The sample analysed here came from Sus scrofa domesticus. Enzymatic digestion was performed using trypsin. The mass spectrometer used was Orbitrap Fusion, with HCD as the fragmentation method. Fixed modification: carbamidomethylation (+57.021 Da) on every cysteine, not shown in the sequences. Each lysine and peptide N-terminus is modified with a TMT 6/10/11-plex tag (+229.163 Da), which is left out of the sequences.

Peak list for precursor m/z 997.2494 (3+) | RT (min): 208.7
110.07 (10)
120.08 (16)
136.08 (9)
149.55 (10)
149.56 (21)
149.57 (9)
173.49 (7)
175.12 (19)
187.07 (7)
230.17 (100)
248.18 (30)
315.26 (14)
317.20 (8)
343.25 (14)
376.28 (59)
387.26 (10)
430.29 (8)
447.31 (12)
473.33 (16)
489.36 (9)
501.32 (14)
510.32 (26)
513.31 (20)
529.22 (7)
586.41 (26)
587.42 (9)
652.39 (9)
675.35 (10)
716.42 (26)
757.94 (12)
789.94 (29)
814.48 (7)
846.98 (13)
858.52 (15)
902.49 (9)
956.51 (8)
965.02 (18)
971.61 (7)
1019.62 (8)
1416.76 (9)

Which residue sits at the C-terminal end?
Lysine, written K.

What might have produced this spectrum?
KAVFN(deam)GLNQM(ox)IVVELGTNPLK (prob. 95%)

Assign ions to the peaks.
376.28 y1 +K
489.36 y2 +L
586.41 y3 +P
858.52 y6 +GTN
971.61 y7 +L
587.42 b1 +K
1019.62 b5
510.32 b5++
652.39 b8++ +GLN
716.42 b9++ +Q
789.94 b10++ +M(ox)
120.08 immonium F
230.17 intact tag

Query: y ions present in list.
y1, y2, y3, y6 and y7.

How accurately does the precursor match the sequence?
Computed m/z 997.2503, giving -0.9 ppm error.